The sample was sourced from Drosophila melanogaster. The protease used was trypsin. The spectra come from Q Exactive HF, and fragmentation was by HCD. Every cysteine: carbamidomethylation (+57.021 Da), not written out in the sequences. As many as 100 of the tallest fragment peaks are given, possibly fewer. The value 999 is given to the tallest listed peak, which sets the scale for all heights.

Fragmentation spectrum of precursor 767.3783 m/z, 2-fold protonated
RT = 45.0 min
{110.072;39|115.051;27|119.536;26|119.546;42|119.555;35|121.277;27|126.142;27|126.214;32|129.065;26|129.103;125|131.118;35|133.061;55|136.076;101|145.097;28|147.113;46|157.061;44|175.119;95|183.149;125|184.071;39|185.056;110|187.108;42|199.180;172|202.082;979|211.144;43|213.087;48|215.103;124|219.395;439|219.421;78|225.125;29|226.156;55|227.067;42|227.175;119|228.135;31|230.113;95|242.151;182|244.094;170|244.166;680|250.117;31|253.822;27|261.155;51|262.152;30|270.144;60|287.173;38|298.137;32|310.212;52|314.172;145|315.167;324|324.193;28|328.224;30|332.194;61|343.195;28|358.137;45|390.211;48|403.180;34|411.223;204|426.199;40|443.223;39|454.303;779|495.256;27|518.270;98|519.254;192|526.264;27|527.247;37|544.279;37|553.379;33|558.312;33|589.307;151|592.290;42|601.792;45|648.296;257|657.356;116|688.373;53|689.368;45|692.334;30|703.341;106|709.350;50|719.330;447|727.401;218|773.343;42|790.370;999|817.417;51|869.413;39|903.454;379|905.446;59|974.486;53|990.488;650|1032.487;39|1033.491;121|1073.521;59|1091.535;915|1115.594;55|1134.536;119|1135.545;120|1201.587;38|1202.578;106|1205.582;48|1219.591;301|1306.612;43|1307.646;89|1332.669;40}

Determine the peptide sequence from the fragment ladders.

Taking the precursor at m/z 767.3783 with its charge of 2+, we get a neutral mass of 1532.742 Da.

y ladder as read from the C-terminus, with water plus a proton (19.018) as the base:
y1 175.119: +156.101 = R
y2 262.152: +87.033 = S
y3 390.211: +128.059 = Q
y4 519.254: +129.043 = E
y5 648.296: +129.042 = E
y6 719.330: +71.034 = A
y7 790.370: +71.040 = A
y8 903.454: +113.084 = L/I
y9 990.488: +87.034 = S
y10 1091.535: +101.047 = T
y11 1219.591: +128.056 = Q
y12 1332.669: +113.078 = L/I
From the final y ion to the full peptide (MH+): 201.08 = a mass that would fit N + S

The b series is read from the N-terminus and starts from a proton (1.007):
b2 202.082: +201.075 = a mass that would fit N + S
b3 315.167: +113.085 = L/I
b4 443.223: +128.056 = Q

Together the steps give [201.075 Da]LQTSLAAEEQSR, with each open stretch written as its mass. Mass does not tell L from I, so L stands for either.

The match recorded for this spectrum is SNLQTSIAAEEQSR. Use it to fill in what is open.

The gap of 201.075 is SN, calculated 201.075.
Calculated mass 1532.743 Da; observed 1532.742 Da.

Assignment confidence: near certain, 99%
Interpreted peaks: 175.119: y1; 262.152: y2; 390.211: y3; 519.254: y4; 648.296: y5; 719.330: y6; 790.370: y7; 903.454: y8; 990.488: y9; 1091.535: y10; 1219.591: y11; 1332.669: y12; 202.082: b2; 315.167: b3; 443.223: b4; 773.343: y7-NH3; 1073.521: y10-H2O; 1201.587: y11-H2O; 601.792: y11-NH3(2+); 184.071: b2-H2O; 185.056: b2-NH3; 298.137: b3-NH3; 426.199: b4-NH3; 526.264: b5-H2O; 527.247: b5-NH3; 287.173: a3; 228.135: internal-NL; 230.113: internal-QT; 242.151: internal-LQ